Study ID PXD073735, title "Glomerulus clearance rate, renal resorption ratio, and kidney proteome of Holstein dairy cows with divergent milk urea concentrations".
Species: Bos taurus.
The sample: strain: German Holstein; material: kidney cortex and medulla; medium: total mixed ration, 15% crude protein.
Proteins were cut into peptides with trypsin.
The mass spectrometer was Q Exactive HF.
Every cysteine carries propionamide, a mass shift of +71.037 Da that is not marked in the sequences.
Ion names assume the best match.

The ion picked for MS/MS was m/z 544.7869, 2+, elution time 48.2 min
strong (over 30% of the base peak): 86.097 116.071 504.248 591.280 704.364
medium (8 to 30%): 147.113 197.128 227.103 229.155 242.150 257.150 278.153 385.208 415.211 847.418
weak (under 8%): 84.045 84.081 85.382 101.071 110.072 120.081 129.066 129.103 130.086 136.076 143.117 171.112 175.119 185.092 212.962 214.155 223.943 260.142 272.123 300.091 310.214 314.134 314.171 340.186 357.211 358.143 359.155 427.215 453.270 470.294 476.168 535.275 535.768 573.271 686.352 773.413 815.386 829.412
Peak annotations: 86.097 [imm(L/I)]; 704.364 [y6+]; 504.248 [y4+]; 591.280 [y5+]; 278.153 [y2+]; 385.208 [b4+]; 227.103 [int. EP]; 147.113 [y1+]; 129.103 [y1-H2O+]; 357.211 [a4+]; 84.045 [imm(E-H2O)]; 314.134 [int. SEP]; 573.271 [y5-H2O+]; 358.143 [int. EPM]; 686.352 [y6-H2O+]; 130.086 [y1-NH3+]; 84.081 [imm(K-NH3)]; 427.215 [int. LSEP]; 260.142 [y2-H2O+]; 272.123 [b3+]; 185.092 [b2+]
Top hit: SPSLLSEPMK - 0.80; SPSLLSPEMK - 0.15
The order of two neighbouring residues is in doubt.